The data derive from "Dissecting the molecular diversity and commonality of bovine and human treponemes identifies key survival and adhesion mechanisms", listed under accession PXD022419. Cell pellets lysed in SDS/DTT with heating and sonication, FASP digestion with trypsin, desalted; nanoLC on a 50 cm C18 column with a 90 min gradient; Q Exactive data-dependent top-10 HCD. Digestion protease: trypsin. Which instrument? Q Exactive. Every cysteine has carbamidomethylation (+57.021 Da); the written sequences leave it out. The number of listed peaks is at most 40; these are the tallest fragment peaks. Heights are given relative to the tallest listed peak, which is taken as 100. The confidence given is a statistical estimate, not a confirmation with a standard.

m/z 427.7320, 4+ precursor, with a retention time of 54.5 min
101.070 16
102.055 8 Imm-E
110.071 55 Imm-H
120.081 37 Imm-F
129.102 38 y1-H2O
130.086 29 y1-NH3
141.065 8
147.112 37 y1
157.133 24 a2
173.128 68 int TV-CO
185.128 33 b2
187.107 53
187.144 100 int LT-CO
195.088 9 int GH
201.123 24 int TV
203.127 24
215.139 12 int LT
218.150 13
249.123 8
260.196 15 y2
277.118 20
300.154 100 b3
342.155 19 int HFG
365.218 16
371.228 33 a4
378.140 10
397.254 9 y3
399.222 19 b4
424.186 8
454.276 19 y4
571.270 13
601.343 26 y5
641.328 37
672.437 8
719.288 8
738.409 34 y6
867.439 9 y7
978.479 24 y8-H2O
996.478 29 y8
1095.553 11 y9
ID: LADVLTVEEHFGHLK, high, 99%
Chemical formula: C78H122N20O23 | Theoretical neutral mass: 1706.8992 Da | Share of listed intensity explained: 77% | Bond coverage: 12 of 14 | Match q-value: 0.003 | Observed mass: 1706.899 Da | Peptide ends: one end was not made by the enzyme | Order not fixed by the main ion series: L1-A2, L5-T6